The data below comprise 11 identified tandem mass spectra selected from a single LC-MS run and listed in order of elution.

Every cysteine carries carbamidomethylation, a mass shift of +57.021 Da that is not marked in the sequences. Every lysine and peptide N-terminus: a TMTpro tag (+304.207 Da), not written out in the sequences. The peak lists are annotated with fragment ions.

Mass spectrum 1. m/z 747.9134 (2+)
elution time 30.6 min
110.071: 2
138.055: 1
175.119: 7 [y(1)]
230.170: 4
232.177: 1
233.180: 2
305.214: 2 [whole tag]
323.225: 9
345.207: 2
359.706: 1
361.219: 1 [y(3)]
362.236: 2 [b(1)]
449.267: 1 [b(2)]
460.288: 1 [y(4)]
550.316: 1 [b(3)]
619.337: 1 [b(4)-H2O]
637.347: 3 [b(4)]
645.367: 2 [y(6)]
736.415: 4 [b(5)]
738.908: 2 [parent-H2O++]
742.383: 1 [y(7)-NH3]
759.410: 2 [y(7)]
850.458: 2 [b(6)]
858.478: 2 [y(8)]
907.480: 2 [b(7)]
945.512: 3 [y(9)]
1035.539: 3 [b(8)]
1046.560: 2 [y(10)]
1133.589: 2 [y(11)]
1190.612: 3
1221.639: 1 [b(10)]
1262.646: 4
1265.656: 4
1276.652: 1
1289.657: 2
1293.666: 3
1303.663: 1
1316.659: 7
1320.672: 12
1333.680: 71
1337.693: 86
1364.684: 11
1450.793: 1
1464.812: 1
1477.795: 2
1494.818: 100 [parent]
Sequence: GSTSVNGQVSVR 90%
PTMs: only the fixed ones
Molecular formula: C55[13C]7H108N18[15N]2O22
Explained intensity: 39%
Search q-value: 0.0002
Observed mass: 1493.812 Da

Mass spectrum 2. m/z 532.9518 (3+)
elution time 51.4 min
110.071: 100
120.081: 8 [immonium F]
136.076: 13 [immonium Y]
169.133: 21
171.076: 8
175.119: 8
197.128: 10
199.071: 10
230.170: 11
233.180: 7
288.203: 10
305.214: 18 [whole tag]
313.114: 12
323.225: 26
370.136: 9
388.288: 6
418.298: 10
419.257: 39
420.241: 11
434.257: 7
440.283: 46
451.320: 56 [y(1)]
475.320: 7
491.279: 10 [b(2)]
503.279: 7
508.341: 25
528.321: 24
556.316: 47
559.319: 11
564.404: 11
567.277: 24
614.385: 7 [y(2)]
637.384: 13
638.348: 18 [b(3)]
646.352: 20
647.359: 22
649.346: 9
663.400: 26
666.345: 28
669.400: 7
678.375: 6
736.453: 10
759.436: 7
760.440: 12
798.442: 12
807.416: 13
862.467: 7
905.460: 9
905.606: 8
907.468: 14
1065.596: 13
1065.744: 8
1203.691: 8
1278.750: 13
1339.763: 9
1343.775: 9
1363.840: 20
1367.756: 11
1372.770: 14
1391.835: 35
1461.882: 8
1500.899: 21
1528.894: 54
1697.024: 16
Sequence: ADFSEEYK 90%
PTMs: only the fixed ones
Molecular formula: C60[13C]14H111N11[15N]4O23
Explained intensity: 12%
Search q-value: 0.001
Observed mass: 1595.834 Da

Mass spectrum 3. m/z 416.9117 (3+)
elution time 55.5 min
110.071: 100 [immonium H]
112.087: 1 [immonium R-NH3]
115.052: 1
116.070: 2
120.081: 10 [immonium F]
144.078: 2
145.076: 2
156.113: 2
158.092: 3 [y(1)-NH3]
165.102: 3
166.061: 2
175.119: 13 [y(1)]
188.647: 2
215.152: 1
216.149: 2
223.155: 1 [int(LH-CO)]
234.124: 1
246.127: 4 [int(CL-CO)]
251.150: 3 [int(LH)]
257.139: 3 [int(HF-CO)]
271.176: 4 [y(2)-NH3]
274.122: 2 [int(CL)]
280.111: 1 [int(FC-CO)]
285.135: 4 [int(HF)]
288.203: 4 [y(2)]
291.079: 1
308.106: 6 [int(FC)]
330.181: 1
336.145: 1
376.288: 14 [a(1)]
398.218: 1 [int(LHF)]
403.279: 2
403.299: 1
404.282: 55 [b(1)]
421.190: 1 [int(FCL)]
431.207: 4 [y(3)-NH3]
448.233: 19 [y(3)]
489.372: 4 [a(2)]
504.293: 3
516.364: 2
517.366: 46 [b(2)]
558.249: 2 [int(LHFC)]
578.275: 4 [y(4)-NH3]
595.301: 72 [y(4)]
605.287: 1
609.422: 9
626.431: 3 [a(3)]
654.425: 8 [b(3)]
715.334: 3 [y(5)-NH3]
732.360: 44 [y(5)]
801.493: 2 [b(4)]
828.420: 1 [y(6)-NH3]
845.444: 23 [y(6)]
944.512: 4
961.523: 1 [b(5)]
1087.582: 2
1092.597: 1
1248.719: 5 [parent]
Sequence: VLHFCLR 99%
PTMs: only the fixed ones
Molecular formula: C51[13C]7H94N14[15N]2O12S
Explained intensity: 91%
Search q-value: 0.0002
Observed mass: 1247.713 Da

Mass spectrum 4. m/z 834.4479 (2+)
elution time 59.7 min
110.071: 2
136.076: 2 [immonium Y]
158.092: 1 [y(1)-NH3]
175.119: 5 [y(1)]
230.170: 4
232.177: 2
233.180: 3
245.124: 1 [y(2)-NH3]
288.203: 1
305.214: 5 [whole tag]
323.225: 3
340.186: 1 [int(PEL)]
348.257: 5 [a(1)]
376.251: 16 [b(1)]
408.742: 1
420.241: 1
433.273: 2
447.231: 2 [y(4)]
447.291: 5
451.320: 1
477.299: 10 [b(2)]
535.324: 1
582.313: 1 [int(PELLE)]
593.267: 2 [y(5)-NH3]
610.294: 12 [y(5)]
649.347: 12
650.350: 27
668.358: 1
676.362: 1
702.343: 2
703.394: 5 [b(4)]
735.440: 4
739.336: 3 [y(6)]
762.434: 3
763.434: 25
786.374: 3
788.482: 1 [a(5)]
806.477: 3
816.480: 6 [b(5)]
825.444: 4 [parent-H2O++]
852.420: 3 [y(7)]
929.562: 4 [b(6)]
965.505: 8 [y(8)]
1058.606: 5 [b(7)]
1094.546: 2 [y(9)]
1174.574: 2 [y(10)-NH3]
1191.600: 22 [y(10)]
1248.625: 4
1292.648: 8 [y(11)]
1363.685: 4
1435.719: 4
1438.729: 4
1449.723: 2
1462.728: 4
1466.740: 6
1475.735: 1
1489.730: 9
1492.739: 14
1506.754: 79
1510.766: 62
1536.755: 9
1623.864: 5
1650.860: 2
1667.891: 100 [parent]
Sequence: ATPELLEYGQSR 99%
PTMs: only the fixed ones
Molecular formula: C67[13C]7H119N17[15N]2O24
Explained intensity: 43%
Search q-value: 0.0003
Observed mass: 1666.881 Da

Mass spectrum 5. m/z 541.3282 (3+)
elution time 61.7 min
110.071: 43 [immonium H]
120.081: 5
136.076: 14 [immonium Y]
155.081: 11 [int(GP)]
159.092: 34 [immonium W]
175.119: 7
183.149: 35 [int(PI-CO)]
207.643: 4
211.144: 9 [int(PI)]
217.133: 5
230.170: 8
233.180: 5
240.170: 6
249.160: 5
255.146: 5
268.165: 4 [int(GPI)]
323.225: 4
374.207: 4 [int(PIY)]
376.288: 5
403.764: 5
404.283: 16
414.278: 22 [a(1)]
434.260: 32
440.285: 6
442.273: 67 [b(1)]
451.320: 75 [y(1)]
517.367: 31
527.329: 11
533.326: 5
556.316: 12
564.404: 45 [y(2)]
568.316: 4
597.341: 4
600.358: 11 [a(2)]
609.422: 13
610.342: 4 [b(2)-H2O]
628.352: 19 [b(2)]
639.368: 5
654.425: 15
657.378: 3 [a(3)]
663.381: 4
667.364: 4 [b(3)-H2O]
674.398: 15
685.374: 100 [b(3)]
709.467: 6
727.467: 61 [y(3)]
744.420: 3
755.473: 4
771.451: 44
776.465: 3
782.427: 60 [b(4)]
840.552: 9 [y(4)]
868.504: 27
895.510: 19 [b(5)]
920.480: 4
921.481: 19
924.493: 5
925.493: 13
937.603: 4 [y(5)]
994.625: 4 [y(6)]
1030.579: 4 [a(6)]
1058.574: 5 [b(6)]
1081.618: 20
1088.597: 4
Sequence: HWGPIYIK 99%
PTMs: only the fixed ones
Molecular formula: C67[13C]14H122N14[15N]4O16
Explained intensity: 63%
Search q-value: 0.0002
Observed mass: 1620.963 Da

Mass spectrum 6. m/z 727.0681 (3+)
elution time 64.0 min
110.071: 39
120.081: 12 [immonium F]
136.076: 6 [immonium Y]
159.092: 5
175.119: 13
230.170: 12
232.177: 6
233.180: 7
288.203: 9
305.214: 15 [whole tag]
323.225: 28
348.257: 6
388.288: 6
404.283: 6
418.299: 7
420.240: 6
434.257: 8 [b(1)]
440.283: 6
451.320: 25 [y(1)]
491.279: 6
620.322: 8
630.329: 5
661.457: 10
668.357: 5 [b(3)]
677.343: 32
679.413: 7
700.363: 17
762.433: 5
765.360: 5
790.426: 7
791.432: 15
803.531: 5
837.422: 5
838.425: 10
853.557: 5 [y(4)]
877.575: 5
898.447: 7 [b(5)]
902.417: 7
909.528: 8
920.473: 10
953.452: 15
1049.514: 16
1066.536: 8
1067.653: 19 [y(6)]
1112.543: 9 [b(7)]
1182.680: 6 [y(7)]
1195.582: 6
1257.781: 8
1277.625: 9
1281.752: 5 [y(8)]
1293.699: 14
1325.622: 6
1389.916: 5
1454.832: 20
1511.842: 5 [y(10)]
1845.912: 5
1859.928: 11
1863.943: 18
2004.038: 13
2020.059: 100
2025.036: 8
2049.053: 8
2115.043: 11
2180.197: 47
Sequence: EYATEVDVDFVRK 90%
PTMs: only the fixed ones
Molecular formula: C86[13C]14H157N19[15N]4O30
Explained intensity: 16%
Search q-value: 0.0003
Observed mass: 2178.182 Da

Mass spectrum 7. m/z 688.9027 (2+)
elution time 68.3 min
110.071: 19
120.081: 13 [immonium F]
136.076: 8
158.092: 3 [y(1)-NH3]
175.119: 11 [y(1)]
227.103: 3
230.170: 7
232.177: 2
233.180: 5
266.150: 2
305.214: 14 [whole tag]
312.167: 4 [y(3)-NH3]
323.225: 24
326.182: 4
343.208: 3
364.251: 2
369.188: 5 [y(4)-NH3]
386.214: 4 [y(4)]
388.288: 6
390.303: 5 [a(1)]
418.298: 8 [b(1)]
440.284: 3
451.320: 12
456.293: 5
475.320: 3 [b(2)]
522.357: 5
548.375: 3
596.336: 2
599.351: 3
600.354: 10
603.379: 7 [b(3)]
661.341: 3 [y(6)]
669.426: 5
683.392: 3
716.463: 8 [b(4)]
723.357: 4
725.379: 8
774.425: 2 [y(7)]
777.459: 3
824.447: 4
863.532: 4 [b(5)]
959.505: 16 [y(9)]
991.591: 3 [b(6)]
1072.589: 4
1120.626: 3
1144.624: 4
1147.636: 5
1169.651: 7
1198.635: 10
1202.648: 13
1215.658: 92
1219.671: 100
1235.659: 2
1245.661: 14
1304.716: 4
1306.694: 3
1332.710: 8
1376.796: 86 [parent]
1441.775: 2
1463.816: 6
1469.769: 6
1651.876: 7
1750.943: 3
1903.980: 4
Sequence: IGQLFQGPGR 99%
PTMs: only the fixed ones
Molecular formula: C56[13C]7H102N16[15N]2O16
Explained intensity: 31%
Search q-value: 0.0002
Observed mass: 1375.791 Da

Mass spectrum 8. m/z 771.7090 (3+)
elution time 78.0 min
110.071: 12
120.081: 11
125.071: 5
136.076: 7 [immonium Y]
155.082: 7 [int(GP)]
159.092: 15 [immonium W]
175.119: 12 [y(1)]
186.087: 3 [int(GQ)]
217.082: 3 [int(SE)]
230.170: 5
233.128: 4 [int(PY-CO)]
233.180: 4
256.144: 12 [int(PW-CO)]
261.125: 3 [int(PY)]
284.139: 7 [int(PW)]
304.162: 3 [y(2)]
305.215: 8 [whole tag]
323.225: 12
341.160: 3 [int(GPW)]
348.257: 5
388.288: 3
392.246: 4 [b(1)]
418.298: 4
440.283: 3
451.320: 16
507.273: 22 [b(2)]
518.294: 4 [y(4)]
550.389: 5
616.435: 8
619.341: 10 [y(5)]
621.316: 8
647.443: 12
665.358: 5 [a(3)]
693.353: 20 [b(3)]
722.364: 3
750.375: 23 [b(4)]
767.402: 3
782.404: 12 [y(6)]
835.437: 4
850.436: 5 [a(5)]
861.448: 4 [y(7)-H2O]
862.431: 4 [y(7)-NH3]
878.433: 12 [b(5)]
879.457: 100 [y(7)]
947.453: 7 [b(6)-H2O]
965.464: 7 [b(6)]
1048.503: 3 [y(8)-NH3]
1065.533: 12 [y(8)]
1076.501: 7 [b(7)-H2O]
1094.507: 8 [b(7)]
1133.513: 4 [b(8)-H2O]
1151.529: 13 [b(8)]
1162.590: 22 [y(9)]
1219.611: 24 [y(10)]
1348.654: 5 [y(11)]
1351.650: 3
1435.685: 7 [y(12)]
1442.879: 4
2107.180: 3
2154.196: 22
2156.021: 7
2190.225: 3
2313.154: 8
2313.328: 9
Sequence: SDWGQSEGPWPYTTLER 99%
PTMs: only the fixed ones
Molecular formula: C98[13C]7H150N24[15N]2O33
Explained intensity: 70%
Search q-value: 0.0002
Observed mass: 2312.105 Da

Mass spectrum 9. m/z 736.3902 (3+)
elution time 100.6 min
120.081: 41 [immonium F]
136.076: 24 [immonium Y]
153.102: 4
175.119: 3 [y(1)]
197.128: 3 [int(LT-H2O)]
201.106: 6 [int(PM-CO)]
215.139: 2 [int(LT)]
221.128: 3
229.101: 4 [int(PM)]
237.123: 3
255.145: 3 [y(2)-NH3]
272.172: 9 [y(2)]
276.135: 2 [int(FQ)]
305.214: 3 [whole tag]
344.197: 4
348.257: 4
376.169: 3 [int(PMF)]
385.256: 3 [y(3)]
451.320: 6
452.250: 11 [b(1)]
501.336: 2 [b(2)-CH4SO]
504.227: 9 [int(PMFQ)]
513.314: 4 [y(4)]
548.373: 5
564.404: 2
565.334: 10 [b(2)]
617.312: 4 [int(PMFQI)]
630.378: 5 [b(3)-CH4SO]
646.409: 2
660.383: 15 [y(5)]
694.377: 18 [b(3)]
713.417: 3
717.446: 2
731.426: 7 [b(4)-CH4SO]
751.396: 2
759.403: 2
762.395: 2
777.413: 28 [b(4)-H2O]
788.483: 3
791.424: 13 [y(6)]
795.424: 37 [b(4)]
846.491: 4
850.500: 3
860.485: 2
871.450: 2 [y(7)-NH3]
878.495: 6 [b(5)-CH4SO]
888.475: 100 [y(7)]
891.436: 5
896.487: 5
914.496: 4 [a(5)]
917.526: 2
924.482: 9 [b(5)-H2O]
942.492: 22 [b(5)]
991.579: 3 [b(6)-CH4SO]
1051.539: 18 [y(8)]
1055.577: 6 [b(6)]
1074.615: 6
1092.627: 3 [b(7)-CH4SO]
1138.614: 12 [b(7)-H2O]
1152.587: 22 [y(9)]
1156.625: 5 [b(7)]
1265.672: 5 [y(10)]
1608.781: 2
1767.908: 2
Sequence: M[Oxidation]LETFLTYPMFQIPR 99%
PTMs: oxidation on M1
Molecular formula: C97[13C]7H160N20[15N]2O26S2
Explained intensity: 86%
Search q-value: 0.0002
Observed mass: 2206.149 Da

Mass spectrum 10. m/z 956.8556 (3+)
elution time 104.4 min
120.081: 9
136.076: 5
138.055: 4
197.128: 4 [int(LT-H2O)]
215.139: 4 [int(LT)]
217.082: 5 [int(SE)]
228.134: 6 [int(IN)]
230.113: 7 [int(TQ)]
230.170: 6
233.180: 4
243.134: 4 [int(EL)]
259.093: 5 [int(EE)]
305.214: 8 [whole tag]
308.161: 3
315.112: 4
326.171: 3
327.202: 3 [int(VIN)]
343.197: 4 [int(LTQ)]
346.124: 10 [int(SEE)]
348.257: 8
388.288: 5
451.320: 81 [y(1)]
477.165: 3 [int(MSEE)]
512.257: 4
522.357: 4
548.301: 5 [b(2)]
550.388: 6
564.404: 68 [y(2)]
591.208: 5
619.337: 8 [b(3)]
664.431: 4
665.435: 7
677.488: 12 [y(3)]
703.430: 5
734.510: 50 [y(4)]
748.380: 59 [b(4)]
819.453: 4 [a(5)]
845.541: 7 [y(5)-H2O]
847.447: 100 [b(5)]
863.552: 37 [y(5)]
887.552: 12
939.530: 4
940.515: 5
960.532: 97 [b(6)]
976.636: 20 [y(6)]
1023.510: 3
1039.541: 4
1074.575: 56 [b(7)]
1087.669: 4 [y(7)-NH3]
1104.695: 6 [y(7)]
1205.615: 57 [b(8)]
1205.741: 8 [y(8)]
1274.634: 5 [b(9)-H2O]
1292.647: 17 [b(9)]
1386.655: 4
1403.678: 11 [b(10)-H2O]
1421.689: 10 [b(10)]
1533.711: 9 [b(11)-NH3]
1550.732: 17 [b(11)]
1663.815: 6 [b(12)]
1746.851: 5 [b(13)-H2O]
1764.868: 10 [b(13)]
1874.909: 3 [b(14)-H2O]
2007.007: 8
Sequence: NEAEVINMSEELTQLEGILK 99%
PTMs: only the fixed ones
Molecular formula: C112[13C]14H212N26[15N]4O42S
Explained intensity: 87%
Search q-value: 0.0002
Observed mass: 2867.545 Da

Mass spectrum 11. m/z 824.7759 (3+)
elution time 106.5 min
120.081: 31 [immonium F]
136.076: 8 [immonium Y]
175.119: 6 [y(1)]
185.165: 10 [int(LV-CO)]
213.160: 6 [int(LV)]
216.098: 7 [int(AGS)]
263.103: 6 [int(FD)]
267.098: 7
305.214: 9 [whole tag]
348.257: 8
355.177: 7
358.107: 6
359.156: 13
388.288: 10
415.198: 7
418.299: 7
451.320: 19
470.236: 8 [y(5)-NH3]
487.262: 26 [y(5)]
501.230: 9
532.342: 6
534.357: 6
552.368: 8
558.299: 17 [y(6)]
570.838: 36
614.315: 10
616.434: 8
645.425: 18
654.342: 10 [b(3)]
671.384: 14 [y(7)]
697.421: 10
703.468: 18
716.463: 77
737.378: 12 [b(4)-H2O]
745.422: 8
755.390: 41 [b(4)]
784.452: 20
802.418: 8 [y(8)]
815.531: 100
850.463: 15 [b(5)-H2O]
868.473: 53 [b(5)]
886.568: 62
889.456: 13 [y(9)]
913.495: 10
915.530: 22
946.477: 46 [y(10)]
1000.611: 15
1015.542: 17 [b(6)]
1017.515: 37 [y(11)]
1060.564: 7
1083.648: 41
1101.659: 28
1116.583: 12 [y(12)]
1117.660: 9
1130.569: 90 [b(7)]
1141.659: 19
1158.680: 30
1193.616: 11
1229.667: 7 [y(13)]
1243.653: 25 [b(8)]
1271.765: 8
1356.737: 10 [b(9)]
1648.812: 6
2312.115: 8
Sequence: YADTLFDILVAGSMLAPGGTR 99%
PTMs: only the fixed ones
Molecular formula: C105[13C]7H179N25[15N]2O33S
Explained intensity: 44%
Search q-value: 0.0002
Observed mass: 2471.306 Da

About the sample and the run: Sample species: Rattus norvegicus. Peptides were generated by digestion with trypsin. Recorded on Q Exactive HF.